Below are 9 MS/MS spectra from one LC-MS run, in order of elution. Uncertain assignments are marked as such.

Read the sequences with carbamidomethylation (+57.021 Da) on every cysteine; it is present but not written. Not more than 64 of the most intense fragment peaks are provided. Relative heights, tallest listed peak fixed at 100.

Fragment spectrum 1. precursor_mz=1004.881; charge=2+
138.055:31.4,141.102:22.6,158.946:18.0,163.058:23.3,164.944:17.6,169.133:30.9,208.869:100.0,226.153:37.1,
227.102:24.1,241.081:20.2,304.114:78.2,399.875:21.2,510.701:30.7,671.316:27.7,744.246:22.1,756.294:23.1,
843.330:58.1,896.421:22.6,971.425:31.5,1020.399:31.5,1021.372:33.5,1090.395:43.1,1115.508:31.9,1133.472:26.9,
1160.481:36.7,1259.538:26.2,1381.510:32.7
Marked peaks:
mz,ion
1160.481,y9
Peptide matches:
1. [+42.0106]-SANTSCDAMEYDCDVTK: less likely
2. SANTSCDAMEYDCDVTK[+42.0106]: less likely

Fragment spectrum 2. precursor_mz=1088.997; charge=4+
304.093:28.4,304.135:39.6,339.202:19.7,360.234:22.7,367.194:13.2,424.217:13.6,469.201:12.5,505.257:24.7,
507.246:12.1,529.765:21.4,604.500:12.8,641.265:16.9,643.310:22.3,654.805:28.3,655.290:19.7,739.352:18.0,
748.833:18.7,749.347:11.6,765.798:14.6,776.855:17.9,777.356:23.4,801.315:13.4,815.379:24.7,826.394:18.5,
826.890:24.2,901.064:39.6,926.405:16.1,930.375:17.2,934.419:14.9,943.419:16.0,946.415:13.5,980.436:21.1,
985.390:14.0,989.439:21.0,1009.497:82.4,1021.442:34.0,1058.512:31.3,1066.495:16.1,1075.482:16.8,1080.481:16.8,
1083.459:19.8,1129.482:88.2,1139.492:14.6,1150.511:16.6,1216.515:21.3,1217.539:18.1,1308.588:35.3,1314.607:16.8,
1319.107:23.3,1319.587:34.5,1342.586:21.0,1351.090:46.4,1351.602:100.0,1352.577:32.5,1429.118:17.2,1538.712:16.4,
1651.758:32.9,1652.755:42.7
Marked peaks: nothing assigned
Peptide matches: unassigned

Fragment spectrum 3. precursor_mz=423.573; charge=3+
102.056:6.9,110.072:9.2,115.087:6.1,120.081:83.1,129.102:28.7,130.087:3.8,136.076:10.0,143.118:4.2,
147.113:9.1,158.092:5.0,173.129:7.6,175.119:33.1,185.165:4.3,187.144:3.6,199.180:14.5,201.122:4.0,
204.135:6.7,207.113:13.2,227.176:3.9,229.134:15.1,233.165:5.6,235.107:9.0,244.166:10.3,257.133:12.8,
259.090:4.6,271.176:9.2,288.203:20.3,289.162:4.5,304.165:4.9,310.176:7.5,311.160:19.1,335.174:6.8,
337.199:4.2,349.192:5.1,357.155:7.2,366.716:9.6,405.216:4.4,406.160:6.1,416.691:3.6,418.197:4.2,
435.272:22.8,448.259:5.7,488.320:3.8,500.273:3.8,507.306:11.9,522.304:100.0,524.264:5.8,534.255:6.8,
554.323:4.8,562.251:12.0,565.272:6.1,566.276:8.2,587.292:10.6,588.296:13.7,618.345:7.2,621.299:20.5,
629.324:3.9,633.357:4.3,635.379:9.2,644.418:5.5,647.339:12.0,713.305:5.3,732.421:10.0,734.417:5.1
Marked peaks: nothing assigned
Peptide matches: unassigned

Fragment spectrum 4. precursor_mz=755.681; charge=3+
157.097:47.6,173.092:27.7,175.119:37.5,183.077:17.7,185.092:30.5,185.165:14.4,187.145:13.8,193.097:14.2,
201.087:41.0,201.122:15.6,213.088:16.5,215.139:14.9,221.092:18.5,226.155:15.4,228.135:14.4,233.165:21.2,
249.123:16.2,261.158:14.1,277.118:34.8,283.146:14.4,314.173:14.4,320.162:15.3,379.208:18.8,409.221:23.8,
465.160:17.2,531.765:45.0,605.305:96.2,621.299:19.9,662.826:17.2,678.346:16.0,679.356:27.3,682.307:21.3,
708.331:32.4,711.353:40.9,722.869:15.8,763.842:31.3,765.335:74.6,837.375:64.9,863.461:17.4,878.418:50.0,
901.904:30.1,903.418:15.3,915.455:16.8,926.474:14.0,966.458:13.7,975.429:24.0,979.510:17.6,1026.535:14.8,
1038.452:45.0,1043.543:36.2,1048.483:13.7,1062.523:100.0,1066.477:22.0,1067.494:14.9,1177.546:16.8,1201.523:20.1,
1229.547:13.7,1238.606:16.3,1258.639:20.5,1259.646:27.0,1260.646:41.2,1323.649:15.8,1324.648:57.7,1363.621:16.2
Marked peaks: nothing assigned
Peptide matches: no confident match

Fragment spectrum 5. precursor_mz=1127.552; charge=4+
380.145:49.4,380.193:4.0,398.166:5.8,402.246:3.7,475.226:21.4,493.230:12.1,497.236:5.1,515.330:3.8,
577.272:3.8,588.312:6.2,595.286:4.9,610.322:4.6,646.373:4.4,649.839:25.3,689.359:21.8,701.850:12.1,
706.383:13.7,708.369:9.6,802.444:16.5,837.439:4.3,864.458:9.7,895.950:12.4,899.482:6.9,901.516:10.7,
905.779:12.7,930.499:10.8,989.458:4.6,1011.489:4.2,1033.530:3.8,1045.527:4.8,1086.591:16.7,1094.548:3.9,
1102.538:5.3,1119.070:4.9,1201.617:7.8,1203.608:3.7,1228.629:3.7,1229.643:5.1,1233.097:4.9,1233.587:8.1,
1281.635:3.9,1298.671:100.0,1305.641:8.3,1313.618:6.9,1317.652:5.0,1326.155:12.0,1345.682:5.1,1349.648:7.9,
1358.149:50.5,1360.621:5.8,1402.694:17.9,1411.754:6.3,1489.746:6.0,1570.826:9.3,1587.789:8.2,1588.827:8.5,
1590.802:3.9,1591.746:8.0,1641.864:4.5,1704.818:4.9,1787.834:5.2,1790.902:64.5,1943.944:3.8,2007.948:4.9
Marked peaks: nothing assigned
Peptide matches: no peptide assigned

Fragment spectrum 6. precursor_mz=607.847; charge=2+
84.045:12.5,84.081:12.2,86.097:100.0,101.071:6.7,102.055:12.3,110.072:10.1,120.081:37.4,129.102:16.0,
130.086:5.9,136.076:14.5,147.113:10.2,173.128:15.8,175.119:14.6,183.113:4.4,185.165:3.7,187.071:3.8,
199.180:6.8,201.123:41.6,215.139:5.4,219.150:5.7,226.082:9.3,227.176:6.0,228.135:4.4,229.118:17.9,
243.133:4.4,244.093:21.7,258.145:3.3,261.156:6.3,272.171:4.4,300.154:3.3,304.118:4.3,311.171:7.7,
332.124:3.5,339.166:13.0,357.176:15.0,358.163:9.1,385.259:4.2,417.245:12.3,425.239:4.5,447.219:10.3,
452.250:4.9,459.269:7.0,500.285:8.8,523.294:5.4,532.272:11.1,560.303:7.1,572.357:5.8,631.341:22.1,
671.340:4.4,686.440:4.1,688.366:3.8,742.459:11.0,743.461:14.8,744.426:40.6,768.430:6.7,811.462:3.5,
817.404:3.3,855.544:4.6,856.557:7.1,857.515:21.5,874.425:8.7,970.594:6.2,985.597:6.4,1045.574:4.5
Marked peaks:
mz,ion
175.119,y1
417.245,y3
532.272,y4
631.341,y5
744.426,y6
857.515,y7
970.594,y8
244.093,b2
357.176,b3
226.082,b2-H2O
339.166,b3-H2O
452.250,b4-H2O
102.055,a1
199.180,LL-CO internal
215.139,LE-CO internal
227.176,LL internal
228.135,NL internal
243.133,LE internal
84.045,imm(E-H2O)
86.097,imm(L/I)
Peptide matches:
1. ENLLLVDLER picked at isotope +1: highly likely
Calculated monoisotopic mass: 1212.6714 Da
Bond coverage: 7 of 9
Probably mixed in: DIELGLIVQGR (2+, m/z 606.85): b2 229.118, b3 358.163, y4 459.269, y7 742.459, y8 855.544

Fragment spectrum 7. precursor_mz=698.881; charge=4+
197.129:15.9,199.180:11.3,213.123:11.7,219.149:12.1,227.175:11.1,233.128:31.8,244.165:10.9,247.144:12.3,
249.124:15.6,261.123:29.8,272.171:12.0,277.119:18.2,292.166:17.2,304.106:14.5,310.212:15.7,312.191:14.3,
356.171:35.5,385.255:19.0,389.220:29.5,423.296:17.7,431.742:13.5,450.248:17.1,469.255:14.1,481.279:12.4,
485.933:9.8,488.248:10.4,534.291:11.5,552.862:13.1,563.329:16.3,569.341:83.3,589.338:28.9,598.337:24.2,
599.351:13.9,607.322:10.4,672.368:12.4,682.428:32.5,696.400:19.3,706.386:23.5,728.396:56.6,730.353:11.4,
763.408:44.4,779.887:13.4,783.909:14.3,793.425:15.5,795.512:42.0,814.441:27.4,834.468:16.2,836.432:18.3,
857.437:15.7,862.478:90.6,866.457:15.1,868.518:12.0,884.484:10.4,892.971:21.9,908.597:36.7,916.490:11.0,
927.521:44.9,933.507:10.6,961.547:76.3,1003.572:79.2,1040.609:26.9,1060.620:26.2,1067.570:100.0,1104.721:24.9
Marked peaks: nothing assigned
Peptide matches: no confident match

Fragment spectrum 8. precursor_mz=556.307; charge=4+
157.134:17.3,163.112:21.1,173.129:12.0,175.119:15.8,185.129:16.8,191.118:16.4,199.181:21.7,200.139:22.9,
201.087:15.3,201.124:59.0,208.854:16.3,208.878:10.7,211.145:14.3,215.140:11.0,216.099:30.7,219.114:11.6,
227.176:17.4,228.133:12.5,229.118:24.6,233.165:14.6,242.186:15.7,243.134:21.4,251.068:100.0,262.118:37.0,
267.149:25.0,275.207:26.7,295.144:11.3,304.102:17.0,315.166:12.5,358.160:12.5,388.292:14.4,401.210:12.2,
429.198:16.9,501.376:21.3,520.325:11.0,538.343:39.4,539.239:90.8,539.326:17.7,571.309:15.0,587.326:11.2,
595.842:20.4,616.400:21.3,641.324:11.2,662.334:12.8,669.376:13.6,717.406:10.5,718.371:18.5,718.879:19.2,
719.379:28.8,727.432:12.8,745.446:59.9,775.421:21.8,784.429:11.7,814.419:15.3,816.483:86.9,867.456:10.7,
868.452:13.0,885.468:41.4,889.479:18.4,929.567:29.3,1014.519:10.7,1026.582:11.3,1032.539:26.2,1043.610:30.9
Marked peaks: nothing assigned
Peptide matches: no peptide assigned

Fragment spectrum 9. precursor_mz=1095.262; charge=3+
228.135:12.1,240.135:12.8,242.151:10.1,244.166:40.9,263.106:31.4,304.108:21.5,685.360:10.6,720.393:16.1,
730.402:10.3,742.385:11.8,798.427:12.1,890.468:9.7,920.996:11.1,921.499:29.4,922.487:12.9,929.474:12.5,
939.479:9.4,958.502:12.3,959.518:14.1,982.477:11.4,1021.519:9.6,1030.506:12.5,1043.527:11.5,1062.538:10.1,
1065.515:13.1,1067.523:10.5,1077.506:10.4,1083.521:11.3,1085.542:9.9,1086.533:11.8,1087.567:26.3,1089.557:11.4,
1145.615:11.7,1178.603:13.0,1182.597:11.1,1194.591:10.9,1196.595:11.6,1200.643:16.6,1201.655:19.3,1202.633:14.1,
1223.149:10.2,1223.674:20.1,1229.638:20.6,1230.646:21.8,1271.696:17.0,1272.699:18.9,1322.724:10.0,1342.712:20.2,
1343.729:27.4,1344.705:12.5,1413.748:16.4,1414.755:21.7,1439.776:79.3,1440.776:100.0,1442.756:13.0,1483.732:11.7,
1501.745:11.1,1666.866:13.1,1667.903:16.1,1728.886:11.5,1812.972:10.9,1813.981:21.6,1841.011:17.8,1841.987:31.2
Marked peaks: nothing assigned
Peptide matches: no confident match

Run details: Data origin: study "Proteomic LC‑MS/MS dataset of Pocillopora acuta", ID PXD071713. Derived from Pocillopora acuta. Recorded for this sample: material: whole larvae (pool of 10); time: stage 4 settler. Enzymatic digestion was performed using trypsin. MS instrument: Q Exactive HF | fragmentation: HCD.